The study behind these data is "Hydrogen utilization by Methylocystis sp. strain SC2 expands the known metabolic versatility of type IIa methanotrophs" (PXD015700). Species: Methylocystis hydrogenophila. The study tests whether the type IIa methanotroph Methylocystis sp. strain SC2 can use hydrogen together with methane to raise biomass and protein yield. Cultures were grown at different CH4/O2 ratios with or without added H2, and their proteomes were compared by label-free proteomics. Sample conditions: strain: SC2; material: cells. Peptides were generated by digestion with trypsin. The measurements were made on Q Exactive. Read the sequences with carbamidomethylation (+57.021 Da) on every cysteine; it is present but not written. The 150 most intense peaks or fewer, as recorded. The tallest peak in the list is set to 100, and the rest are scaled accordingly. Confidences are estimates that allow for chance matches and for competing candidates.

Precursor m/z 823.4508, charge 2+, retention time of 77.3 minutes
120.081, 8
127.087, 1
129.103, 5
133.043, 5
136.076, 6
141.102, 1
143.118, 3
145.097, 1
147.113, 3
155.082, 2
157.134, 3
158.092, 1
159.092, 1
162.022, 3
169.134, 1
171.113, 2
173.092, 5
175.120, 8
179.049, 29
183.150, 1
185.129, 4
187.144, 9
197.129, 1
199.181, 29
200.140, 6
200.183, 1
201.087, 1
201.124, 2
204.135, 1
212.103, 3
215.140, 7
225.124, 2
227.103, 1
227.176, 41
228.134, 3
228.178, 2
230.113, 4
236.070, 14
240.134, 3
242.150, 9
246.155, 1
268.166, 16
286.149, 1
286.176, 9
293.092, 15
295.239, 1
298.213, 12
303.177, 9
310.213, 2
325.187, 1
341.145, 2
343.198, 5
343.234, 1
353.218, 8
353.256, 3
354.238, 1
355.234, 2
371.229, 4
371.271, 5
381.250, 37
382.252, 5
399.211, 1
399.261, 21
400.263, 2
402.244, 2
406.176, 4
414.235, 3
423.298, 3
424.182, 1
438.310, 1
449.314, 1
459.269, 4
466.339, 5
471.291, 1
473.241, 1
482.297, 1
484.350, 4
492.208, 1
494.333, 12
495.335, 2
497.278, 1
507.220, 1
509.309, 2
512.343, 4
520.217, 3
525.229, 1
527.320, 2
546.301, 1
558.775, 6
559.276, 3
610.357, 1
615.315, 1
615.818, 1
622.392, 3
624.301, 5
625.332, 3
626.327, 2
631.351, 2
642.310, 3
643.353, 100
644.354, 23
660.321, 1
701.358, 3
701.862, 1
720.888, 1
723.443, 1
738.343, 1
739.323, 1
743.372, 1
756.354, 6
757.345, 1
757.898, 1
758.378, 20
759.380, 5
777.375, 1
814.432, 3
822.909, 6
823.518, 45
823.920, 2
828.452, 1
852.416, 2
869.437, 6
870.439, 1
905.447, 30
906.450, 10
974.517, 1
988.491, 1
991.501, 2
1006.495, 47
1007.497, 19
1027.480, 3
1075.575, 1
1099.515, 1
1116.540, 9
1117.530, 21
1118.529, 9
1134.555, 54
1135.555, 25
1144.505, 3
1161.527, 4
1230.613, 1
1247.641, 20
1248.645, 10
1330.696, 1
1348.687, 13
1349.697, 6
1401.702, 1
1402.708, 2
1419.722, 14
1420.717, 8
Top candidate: ILATIQTFDPSGVGAR 0.99
PTMs: none; Calculated mass: 1644.8835 Da; Precursor mass error: +2.1 ppm; Bonds covered: 14 of 15; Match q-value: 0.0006; From protein: RNA polymerase sigma-54 factor (rpoN, A0ABX6EIQ9); Residues: 214-229; Precursor neutral mass: 1644.887 Da; Specificity: one end was not made by the enzyme; Order not shown by the fragments: none
Peak labels: 175.120 [y1] | 246.155 [y2] | 303.177 [y3] | 402.244 [y4] | 459.269 [y5] | 546.301 [y6] | 643.353 [y7] | 758.378 [y8] | 905.447 [y9] | 1006.495 [y10] | 1134.555 [y11] | 1247.641 [y12] | 1348.687 [y13] | 1419.722 [y14] | 227.176 [b2] | 298.213 [b3] | 399.261 [b4] | 512.343 [b5] | 158.092 [y1-NH3] | 286.149 [y3-NH3] | 626.327 [y7-NH3] | 988.491 [y10-H2O] | 1116.540 [y11-H2O] | 1117.530 [y11-NH3] | 558.775 [y11-H2O++] | 1230.613 [y12-NH3] | 615.315 [y12-H2O++] | 1401.702 [y14-H2O] | 1402.708 [y14-NH3] | 701.358 [y14-H2O++] | 757.898 [y15-H2O++] | 381.250 [b4-H2O] | 494.333 [b5-H2O] | 622.392 [b6-H2O] | 723.443 [b7-H2O] | 199.181 [a2] | 484.350 [a5] | 145.097 [int. AT-CO] | 155.082 [int. AT-H2O] | 157.134 [int. LA-CO] | 173.092 [int. AT] | 185.129 [int. LA] | 187.144 [int. TI-CO] | 197.129 [int. TI-H2O] | 212.103 [int. QT-H2O] | 215.140 [int. TI] | 228.134 [int. VGA] | 230.113 [int. QT] | 242.150 [int. IQ] | 268.166 [int. LAT-H2O] | 286.176 [int. LAT] | 325.187 [int. TIQ-H2O] | 343.198 [int. TIQ] | 414.235 [int. ATIQ] | 492.208 [int. QTFD] | 120.081 [imm(F)] | 200.183 [a2 isotope] | 228.178 [b2 isotope] | 382.252 [b4-H2O isotope] | 400.263 [b4 isotope] | 495.335 [b5-H2O isotope] | 559.276 [y11-H2O++ isotope] | 615.818 [y12-H2O++ isotope] | 644.354 [y7 isotope] | 701.862 [y14-H2O++ isotope] | 759.380 [y8 isotope] | 906.450 [y9 isotope] | 1007.497 [y10 isotope] | 1118.529 [y11-NH3 isotope] | 1135.555 [y11 isotope] | 1248.645 [y12 isotope] | 1349.697 [y13 isotope] | 1420.717 [y14 isotope]